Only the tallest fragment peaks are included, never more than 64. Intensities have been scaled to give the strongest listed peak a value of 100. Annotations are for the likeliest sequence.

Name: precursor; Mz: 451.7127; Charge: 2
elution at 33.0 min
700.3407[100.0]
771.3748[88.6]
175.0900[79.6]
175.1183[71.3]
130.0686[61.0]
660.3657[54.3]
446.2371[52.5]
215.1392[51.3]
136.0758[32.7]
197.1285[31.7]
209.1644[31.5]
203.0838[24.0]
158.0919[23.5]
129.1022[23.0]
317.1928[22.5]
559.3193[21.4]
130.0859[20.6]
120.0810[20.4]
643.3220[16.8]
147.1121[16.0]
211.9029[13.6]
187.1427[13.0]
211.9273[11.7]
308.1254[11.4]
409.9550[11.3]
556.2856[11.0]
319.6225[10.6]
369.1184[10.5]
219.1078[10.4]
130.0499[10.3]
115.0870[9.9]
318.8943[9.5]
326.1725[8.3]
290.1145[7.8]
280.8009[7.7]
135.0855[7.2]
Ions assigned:
700.3407: y6
771.3748: y7
175.0900: a2
175.1183: y1
136.0758: immonium Y
203.0838: b2
158.0919: y1-NH3
120.0810: immonium F
643.3220: y5
308.1254: int. GSY
556.2856: y4
290.1145: int. GSY-H2O
First choice: MAGSYAFR (99%)
Modified residues: none
Molecular formula: C40H59N11O11S
Calculated monoisotopic mass: 901.4116 Da
Backbone bonds with an ion: 5 of 7
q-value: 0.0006
Protein: Elongation factor G (fusA, S7WS80)
Residues: 594-601
Order not fixed by the main ion series: Y5-F7
Likely also present: EITLEAAR (2+, m/z 451.75): y3 317.1928, y4 446.2371, y5 559.3193, y6 660.3657

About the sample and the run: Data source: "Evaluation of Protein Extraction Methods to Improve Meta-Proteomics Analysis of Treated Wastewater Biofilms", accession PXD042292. enzyme=trypsin. Instrument of acquisition: Q Exactive HF.